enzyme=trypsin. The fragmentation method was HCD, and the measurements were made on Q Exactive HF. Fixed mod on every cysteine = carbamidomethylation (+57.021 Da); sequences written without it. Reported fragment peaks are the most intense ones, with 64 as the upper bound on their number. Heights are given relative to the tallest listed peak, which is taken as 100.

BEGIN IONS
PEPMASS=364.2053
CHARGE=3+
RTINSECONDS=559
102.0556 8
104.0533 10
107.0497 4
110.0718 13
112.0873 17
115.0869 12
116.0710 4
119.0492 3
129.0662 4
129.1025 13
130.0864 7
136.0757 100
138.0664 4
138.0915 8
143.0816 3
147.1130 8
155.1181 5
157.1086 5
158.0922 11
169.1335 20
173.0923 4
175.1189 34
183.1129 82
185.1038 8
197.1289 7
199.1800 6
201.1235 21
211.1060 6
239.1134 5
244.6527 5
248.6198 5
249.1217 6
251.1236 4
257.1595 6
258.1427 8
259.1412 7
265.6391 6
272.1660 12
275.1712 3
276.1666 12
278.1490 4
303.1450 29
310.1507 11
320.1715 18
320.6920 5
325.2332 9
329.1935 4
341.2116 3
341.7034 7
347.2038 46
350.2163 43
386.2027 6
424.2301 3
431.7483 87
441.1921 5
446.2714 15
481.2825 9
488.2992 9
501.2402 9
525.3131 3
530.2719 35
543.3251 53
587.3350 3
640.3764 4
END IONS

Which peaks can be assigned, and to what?
102.0556 [a1], 112.0873 [immonium R-NH3], 136.0757 [immonium Y], 157.1086 [y1-H2O], 158.0922 [y1-NH3], 169.1335 [internal PV-CO], 173.0923 [internal AT], 175.1189 [y1], 197.1289 [internal PV], 201.1235 [a2], 211.1060 [b2-H2O], 259.1412 [y2-NH3], 265.6391 [b4-H2O++], 272.1660 [y5++], 276.1666 [y2], 320.1715 [internal YR], 329.1935 [y3-H2O], 341.2116 [y6-H2O++], 341.7034 [y6-NH3++], 347.2038 [y3], 350.2163 [y6++], 431.7483 [y7++], 446.2714 [y4], 481.2825 [y8++], 525.3131 [y5-H2O], 530.2719 [b4-H2O], 543.3251 [y5]

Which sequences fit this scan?
EVYRPVATR (firm)

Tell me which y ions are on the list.
y1, y2, y3, y4, y5, y6, y7 and y8.

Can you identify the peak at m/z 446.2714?
The m/z 446.2714 peak is y4, meaning the last 4 residues (VATR), charge 1+.

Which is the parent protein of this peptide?
Dynein beta chain, flagellar outer arm (ODA4, Q39565), residues 3728 to 3736 (other genes whose proteins hold it: 1).